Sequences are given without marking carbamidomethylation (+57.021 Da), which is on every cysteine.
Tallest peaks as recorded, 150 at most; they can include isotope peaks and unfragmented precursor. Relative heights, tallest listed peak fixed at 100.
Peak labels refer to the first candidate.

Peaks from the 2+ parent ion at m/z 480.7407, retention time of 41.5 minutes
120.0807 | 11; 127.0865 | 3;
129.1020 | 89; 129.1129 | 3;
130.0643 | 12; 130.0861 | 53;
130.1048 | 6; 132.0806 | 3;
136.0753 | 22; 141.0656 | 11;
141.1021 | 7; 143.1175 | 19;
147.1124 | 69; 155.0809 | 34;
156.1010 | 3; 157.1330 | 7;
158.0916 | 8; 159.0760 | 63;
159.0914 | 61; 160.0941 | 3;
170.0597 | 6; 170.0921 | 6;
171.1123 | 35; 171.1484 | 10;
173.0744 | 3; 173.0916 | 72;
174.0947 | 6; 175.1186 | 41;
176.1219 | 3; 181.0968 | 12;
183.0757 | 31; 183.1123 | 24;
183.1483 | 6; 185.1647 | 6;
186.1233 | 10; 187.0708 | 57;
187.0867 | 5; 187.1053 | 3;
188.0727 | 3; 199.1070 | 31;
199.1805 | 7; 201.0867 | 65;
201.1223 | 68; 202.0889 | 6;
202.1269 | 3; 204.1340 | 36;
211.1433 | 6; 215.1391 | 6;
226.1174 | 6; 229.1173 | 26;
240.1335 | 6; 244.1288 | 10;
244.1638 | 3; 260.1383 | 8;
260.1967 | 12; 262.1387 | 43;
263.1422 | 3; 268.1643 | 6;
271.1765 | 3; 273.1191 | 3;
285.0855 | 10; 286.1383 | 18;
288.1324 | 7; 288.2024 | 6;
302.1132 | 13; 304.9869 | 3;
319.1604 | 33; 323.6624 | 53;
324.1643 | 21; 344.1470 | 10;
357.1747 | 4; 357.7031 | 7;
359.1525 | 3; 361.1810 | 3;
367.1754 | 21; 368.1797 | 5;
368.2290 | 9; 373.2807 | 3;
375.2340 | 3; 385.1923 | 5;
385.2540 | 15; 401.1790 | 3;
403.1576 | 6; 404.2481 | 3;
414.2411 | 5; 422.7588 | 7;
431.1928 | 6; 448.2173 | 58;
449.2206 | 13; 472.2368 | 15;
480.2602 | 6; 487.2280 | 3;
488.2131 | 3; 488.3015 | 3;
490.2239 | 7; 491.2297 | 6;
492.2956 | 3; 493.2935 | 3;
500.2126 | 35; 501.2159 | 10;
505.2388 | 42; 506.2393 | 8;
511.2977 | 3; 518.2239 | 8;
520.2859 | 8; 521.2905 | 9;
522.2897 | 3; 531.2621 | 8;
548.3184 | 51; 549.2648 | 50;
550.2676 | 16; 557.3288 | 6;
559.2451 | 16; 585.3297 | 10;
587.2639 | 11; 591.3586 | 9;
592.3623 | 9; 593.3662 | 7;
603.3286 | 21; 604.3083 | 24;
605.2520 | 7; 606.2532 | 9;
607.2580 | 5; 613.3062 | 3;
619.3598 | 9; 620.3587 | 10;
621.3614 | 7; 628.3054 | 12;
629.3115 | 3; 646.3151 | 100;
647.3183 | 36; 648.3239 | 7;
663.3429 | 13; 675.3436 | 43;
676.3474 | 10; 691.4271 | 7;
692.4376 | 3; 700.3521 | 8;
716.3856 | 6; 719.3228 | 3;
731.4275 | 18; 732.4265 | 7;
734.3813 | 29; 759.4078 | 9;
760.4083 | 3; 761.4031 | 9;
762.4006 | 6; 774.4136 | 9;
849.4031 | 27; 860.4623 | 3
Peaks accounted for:
- 147.1124: y1 +K
- 204.1340: y2 +G
- 319.1604: y3 +N(+0.98)
- 505.2388: y4 +W
- 604.3083: y5 +V
- 675.3436: y6 +A
- 774.4136: y7 +V
- 187.0708: b2 +DA
- 286.1383: b3 +V
- 357.1747: b4 +A
- 129.1020: y1-H2O
- 130.0861: y1-NH3
- 186.1233: y2-H2O
- 187.1053: y2-NH3
- 487.2280: y4-H2O
- 488.2131: y4-NH3
- 159.0760: a2
- 401.1790: int. VWN(+0.98)
- 159.0914: imm(W)
- 160.0941: imm(W) 13C
- 188.0727: b2 13C
- 506.2393: y4 13C
- 676.3474: y6 13C
Matches:
1) DAVAVWN(+0.98)GK (0.99)
Modified residues: deamidation on N7
Precursor error: -4.6 ppm
Intensity explained: 27%
Backbone bonds with an ion: 7 of 8
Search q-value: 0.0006
From protein: Intraflagellar transport protein 140 homolog (Ift140, E9PY46)
Location: 454-462
Neutral mass: 959.467 Da
Order taken from the database: D1-A2

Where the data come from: Sample: Mus musculus. The sample: material: male germ cells; time: round spermatids; fraction: fraction 1. The peptides result from digestion with trypsin. Fragmentation was carried out by HCD, with Q Exactive HF as the instrument.